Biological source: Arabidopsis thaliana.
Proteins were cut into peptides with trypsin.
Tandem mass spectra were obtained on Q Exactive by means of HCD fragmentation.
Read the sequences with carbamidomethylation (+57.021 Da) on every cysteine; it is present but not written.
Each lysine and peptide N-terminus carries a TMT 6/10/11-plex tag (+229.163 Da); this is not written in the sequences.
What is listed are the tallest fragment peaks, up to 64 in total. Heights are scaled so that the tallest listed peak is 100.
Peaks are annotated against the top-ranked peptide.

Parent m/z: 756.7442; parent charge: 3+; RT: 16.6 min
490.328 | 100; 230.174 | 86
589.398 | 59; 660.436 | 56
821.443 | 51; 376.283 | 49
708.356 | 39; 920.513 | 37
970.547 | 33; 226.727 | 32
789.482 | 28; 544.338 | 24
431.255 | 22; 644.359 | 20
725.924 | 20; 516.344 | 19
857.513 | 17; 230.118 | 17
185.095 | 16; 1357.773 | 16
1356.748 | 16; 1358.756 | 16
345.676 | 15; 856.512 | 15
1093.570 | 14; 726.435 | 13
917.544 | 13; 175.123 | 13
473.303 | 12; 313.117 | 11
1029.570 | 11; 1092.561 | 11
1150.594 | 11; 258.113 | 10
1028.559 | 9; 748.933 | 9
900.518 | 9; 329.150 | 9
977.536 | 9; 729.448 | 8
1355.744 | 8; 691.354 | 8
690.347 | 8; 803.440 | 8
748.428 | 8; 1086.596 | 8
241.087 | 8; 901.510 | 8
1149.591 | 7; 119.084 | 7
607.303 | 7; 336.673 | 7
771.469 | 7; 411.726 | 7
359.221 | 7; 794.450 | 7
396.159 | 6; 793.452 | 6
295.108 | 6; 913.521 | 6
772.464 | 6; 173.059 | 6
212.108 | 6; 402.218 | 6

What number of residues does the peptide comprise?
The peptide has 17 residues.

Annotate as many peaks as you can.
376.28  y1
490.33  y2
589.40  y3
660.44  y4
789.48  y5
917.54  y6
359.22  b1
607.30  b3
708.36  b4
821.44  b5
920.51  b6
977.54  b7
1092.56  b8
1149.59  b9
473.30  y2-NH3
771.47  y5-H2O
900.52  y6-NH3
644.36  b4-CH4SO
690.35  b4-H2O
803.44  b5-H2O
856.51  b6-CH4SO
1028.56  b8-CH4SO
793.45  a5
173.06  internal-GD
212.11  internal-TQ-H2O
230.12  internal-TQ
258.11  internal-QE
329.15  internal-QEA
230.17  intact tag
772.46  y5-H2O iso1
794.45  a5 iso1
901.51  y6-NH3 iso1
1029.57  b8-CH4SO iso1
1093.57  b8 iso1
1150.59  b9 iso1

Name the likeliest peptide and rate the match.
EM(ox)TTIVGDGTTQEAVNK (99%)